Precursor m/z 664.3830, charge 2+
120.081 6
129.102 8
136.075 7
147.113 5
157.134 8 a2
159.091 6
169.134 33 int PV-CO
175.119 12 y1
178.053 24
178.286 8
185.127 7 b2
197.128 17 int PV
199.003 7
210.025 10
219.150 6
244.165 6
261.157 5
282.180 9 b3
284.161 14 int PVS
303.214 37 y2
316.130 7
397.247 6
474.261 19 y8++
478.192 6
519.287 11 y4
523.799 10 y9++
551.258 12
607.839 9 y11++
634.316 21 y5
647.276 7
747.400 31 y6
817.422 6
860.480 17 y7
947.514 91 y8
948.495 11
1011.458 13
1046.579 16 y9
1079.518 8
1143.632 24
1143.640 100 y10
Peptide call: LAPVSLLDTDKR
Confidence: firm, 99%
Other candidates: n/a
Mods: none
Elemental formula: C58H102N16O19
Calculated monoisotopic mass: 1326.7507 Da
Error: +0.6 ppm
Intensity explained: 70%
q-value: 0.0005
Protein: Protein AATF (Aatf, Q9JKX4)
Observed mass: 1326.751 Da
Residues whose order the peaks leave open: T9-D10

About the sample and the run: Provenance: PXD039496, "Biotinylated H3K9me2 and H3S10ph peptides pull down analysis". Organism: Mus musculus. The sample: strain: EGFP-SSC cell line; material: spermatogonial stem cell lysate; treatment: H3S10ph peptide bait; time: 48 h differentiation co-culture; extract: biotin-streptavidin peptide pull-down, on-bead digest. Enzymatic digestion was performed using trypsin. MS/MS acquired on Orbitrap Fusion Lumos. Multiply charged fragments may be listed at their singly charged m/z, since the data were charge-deconvoluted.